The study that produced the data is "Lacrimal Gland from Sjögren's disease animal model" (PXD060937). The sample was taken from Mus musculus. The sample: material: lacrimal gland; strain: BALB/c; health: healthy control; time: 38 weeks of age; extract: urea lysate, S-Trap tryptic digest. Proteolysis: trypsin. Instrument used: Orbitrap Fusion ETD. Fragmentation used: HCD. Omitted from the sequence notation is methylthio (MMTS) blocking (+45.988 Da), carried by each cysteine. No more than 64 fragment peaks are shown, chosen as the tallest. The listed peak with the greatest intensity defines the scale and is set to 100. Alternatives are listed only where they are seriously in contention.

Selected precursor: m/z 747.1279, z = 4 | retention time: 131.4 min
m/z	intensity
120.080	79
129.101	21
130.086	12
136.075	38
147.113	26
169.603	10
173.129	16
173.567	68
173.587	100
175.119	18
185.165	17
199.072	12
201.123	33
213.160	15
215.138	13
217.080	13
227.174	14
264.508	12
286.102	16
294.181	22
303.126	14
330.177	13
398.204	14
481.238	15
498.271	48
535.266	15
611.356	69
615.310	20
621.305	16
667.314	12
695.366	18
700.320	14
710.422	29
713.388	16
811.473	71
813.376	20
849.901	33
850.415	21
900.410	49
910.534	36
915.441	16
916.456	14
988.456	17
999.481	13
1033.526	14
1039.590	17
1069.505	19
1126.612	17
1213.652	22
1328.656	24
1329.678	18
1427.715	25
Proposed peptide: TGPAATTLSDTAAAESLVDSSEVTVIGFFK, probability 0.99
Modified residues: none; Chemical formula: C131H209N31O48; Calculated mass: 2984.4866 Da; Precursor error: -1.4 ppm; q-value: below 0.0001; Protein: Protein disulfide-isomerase (P4hb, P09103); Residues: 135-164; Organism: Mus musculus; Observed mass: 2984.482 Da; Residues the ladder does not order: T1-A5, T6-L8, S9-D10, T11-V18, G27-F28
Annotated peaks: immonium F = 120.080; y1-H2O = 129.101; y1-NH3 = 130.086; y1 = 147.113; internal-LS-CO = 173.129; internal-LV-CO = 185.165; internal-DT-H2O = 199.072; internal-LS = 201.123; internal-LV = 213.160; internal-TL = 215.138; internal-DT = 217.080; y2 = 294.181; b5 = 398.204; b6-H2O = 481.238; y4 = 498.271; y5 = 611.356; b8-H2O = 695.366; y6 = 710.422; b8 = 713.388; y7 = 811.473; y8 = 910.534; b10 = 915.441; y9 = 1039.590; b12-H2O = 1069.505; y10 = 1126.612; y11 = 1213.652; y12 = 1328.656